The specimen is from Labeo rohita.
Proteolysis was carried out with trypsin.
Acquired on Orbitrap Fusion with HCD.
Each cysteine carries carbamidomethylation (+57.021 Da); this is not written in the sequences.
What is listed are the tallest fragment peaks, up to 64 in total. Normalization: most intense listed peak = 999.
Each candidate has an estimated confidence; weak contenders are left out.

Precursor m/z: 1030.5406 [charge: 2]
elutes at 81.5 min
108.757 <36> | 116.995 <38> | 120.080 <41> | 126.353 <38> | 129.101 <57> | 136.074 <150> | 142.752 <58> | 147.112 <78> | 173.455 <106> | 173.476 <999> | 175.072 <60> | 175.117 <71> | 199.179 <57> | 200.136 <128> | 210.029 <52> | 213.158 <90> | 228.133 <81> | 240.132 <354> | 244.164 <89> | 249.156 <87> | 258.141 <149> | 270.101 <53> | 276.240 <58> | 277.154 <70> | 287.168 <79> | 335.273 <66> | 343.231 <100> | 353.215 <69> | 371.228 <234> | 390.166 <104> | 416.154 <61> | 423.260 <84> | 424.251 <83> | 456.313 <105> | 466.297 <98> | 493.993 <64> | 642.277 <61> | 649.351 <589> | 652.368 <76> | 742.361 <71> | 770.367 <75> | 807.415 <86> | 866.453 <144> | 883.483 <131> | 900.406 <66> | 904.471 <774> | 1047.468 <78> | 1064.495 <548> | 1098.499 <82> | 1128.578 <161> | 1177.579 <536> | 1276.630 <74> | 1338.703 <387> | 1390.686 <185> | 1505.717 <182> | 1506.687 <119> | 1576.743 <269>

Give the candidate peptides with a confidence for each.
GTVLLADNVICPGTPEYLK (confidence 99%)

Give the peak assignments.
147.112 y1, 423.260 y3, 649.351 y5, 807.415 y7, 904.471 y8, 1064.495 y9, 1177.579 y10, 1276.630 y11, 1390.686 y12, 1505.717 y13, 1576.743 y14, 258.141 b3, 371.228 b4, 883.483 b9, 129.101 y1-H2O, 1047.468 y9-NH3, 240.132 b3-H2O, 353.215 b4-H2O, 466.297 b5-H2O, 652.368 b7-H2O, 866.453 b9-NH3, 343.231 a4, 213.158 internal-VL, 249.156 internal-YL-CO, 277.154 internal-YL, 416.154 internal-CPGT, 136.074 imm(Y)

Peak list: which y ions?
y1, y3, y5, y7, y8, y9, y10, y11, y12, y13 and y14.